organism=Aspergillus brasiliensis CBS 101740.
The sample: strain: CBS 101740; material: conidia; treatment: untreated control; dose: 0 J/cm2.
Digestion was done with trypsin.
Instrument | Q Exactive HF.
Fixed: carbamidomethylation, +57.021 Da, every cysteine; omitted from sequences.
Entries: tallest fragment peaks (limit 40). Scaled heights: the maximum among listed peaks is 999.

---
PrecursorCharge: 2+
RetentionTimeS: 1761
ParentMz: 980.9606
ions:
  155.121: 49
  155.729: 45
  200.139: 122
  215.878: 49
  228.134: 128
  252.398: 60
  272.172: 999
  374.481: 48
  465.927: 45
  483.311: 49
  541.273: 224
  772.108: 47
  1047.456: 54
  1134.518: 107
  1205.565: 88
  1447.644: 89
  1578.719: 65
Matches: {"NIASQGGQASSGSFQPGDPR": "90%"}
Chemical formula: C80H125N27O31 | Precursor error: +1.6 ppm | Explained intensity: 78% | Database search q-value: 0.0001 | Neutral mass: 1959.907 Da | Order not fixed by the main ion series: N1-I2, A3-Q5, G6-Q8, S10-Q15, P16-D18, P19-R20
Interpreted peaks:
200.139	a2
228.134	b2
272.172	y2
541.273	y5
1134.518	y11
1205.565	y12
1447.644	y15